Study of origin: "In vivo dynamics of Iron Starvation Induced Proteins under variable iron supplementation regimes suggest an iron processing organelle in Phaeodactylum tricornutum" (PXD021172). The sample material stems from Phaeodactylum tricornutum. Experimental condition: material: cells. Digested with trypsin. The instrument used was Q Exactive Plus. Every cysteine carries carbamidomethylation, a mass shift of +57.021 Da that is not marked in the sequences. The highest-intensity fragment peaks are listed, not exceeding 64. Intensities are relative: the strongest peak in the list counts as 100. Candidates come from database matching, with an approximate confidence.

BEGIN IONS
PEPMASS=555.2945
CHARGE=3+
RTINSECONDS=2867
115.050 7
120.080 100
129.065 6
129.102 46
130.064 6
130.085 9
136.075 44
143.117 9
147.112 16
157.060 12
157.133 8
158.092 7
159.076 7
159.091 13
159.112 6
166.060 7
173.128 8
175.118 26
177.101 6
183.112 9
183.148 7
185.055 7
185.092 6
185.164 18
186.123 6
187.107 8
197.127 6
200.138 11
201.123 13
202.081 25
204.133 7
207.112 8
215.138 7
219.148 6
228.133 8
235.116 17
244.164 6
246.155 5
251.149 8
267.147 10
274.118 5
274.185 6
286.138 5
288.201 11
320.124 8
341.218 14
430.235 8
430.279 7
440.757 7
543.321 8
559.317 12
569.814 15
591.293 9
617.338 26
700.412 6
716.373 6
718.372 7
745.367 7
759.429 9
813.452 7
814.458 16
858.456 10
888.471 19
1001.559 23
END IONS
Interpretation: SNLNPHLESLEALAR, firm
Mods: none | Precursor error: -4.4 ppm | Share of listed intensity explained: 19% | Bonds covered: 9 of 14 | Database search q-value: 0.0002
Fragment assignments:
| m/z | ion |
|---|---|
| 158.09 | y1-NH3 |
| 175.12 | y1 |
| 185.06 | b2-NH3 |
| 202.08 | b2 |
| 246.16 | y2 |
| 430.28 | y4 |
| 559.32 | y5 |
| 569.81 | y10^2+ |
| 759.43 | y7 |
| 888.47 | y8 |
| 1001.56 | y9 |